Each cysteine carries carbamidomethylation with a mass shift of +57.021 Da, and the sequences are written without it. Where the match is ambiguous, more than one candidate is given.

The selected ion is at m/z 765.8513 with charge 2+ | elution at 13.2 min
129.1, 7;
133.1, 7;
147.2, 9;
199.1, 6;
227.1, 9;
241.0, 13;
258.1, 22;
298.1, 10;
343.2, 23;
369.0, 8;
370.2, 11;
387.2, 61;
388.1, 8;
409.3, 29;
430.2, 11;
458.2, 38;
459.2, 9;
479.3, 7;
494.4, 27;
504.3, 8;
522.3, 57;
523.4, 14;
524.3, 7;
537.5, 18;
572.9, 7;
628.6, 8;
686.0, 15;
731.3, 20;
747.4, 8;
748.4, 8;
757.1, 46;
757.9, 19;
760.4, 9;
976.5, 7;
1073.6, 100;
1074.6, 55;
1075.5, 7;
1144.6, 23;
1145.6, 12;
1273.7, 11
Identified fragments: 147.2 -> y1, 343.2 -> y3, 760.4 -> y6, 976.5 -> y8, 1073.6 -> y9, 537.5 -> y9++, 1144.6 -> y10, 572.9 -> y10++, 1273.7 -> y11, 686.0 -> y12++, 258.1 -> b2, 387.2 -> b3, 458.2 -> b4, 129.1 -> y1-H2O, 241.0 -> b2-NH3, 369.0 -> b3-H2O, 370.2 -> b3-NH3, 133.1 -> a1, 430.2 -> a4, 757.1 -> prec-H2O++, 388.1 -> b3 isotope, 459.2 -> b4 isotope, 1074.6 -> y9 isotope, 1145.6 -> y10 isotope
Best candidate: CPEAPTDECKPVK [high, 99%]
Elemental formula: C63H103N17O23S2
Calculated monoisotopic mass: 1529.6854 Da
Error: +1.7 ppm
Backbone bonds with an ion: 8 of 12
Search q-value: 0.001
Taxon: Homo sapiens
Precursor neutral mass: 1529.688 Da
Specificity: one end was not made by the enzyme
Order not shown by the fragments: T6-D7, E8-K10, P11-V12

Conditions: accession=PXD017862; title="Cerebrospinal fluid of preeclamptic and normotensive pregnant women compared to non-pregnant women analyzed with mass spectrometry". Taxon: Homo sapiens. The sample: material: cerebrospinal fluid. enzyme=trypsin. The instrument in this experiment was Orbitrap Fusion Lumos; ions were fragmented by HCD. Fragments were measured at unit resolution, so match them within 0.5 m/z.